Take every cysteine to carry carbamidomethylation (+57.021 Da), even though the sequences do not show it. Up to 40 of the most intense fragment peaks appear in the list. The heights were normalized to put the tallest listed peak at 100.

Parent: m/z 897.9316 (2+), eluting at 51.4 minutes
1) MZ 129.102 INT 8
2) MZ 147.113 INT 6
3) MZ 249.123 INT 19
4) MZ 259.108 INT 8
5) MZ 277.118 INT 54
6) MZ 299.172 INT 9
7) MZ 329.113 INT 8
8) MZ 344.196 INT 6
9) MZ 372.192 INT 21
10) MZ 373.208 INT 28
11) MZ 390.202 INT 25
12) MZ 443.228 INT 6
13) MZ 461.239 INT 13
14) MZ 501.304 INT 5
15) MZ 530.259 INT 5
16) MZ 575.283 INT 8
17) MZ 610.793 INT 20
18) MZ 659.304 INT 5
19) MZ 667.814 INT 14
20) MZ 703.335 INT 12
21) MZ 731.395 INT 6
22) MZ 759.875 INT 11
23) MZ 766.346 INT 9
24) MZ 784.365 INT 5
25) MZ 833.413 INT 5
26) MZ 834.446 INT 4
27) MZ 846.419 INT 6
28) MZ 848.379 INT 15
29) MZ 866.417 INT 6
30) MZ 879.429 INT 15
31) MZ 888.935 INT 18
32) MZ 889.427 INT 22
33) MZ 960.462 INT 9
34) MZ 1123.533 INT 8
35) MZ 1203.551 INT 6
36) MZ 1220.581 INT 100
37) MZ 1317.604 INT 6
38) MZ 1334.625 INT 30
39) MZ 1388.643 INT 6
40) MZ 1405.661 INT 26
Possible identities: {"EFIANPYNDETKPEK": "99%"}
Mods: none
Chemical formula: C80H119N19O28
Calculated monoisotopic mass: 1793.8472 Da
Precursor mass error: +0.8 ppm
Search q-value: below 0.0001
Interpreted peaks:
129.102: y1-H2O
147.113: y1
249.123: a2
259.108: b2-H2O
277.118: b2
299.172: internal IAN
372.192: b3-H2O
373.208: y3
390.202: b3
443.228: b4-H2O
461.239: b4
501.304: y4
575.283: b5
610.793: y10²⁺
659.304: y11-NH3²⁺
667.814: y11²⁺
703.335: y12²⁺
731.395: y6
759.875: y13²⁺
833.413: y14²⁺
846.419: y7
960.462: y8
1123.533: y9
1203.551: y10-NH3
1220.581: y10
1317.604: y11-NH3
1334.625: y11
1388.643: y12-NH3
1405.661: y12

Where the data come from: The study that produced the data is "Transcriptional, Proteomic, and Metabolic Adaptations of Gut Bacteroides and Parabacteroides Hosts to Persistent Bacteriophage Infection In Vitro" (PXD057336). Proteins were digested with trypsin. The instrument in this experiment was Orbitrap Exploris 480; ions were fragmented by HCD.